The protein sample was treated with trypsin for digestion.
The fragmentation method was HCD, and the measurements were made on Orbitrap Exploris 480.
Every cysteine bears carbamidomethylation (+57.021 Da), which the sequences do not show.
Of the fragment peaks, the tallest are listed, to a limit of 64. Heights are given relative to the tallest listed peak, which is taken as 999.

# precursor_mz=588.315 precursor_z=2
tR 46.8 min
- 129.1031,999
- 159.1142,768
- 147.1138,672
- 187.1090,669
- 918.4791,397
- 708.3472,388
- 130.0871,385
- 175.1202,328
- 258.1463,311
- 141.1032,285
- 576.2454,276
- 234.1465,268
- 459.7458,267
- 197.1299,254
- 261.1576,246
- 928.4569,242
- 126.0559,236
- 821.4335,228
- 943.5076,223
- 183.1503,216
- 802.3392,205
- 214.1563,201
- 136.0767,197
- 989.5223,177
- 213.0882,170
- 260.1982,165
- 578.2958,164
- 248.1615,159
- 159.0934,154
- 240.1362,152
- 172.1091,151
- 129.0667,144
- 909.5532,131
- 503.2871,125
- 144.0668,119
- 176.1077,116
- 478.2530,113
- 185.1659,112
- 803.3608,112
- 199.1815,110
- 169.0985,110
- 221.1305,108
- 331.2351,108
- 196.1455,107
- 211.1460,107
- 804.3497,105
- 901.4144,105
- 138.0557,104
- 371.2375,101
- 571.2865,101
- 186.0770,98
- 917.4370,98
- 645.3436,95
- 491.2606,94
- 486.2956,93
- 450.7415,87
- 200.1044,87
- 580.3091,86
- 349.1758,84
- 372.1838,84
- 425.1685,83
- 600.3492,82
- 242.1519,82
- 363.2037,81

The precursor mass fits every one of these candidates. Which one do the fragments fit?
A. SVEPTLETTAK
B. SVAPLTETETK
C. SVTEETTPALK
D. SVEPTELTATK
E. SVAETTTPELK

B, namely SVAPLTETETK.

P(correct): 99%
Explained peaks: y1-H2O+ = 129.1031 | a2+ = 159.1142 | y1+ = 147.1138 | b2+ = 187.1090 | y8+ = 918.4791 | y6+ = 708.3472 | y1-NH3+ = 130.0871 | b3+ = 258.1463 | y8++ = 459.7458 | b9+ = 928.4569 | y7+ = 821.4335 | y9+ = 989.5223 | y2+ = 248.1615 | b3-H2O+ = 240.1362 | y4+ = 478.2530 | b2-H2O+ = 169.0985 | y8-H2O++ = 450.7415